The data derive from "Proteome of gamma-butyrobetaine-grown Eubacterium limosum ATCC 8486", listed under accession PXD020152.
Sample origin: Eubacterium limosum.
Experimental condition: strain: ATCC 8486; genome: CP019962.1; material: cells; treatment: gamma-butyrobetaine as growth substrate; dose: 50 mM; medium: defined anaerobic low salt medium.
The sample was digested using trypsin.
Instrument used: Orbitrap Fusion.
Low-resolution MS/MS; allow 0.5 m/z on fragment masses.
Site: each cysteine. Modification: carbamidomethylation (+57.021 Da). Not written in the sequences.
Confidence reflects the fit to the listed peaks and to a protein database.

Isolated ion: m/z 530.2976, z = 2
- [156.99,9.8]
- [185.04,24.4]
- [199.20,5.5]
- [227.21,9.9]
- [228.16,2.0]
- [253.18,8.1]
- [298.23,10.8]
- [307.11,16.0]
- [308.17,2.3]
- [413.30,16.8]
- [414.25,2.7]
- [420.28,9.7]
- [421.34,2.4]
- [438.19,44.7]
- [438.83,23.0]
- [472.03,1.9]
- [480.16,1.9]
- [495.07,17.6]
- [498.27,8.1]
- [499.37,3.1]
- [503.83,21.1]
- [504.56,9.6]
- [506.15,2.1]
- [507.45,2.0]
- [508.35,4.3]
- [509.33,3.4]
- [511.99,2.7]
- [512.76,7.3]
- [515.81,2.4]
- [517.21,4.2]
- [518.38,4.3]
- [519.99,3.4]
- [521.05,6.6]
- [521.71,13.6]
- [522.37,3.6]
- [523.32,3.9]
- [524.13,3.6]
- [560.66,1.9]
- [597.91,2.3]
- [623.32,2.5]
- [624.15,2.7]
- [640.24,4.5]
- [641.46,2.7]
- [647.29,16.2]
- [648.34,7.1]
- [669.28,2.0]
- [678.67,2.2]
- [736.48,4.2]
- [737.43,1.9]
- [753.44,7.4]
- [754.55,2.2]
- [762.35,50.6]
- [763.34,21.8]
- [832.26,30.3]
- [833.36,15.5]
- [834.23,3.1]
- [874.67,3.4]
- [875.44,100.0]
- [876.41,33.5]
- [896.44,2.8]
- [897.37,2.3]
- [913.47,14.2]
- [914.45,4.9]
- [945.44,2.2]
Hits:
* ALLDLNICK (very strong)
Modifications: only the fixed ones | Theoretical neutral mass: 1058.5794 Da | Mass error: +1.2 ppm | Intensity explained: 67% | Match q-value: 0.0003 | Measured neutral mass: 1058.581 Da
Peak labels:
156.99  a2
185.04  b2
298.23  b3
307.11  y2
413.30  b4
414.25  b4 iso1
420.28  y3
421.34  y3 iso1
438.19  y7^2
495.07  y8^2
498.27  a5
508.35  b5-H2O
517.21  y4-NH3
623.32  b6-NH3
640.24  b6
647.29  y5
648.34  y5 iso1
736.48  b7-NH3
737.43  b7-NH3 iso1
753.44  b7
754.55  b7 iso1
762.35  y6
763.34  y6 iso1
875.44  y7
876.41  y7 iso1
896.44  b8-NH3
913.47  b8
914.45  b8 iso1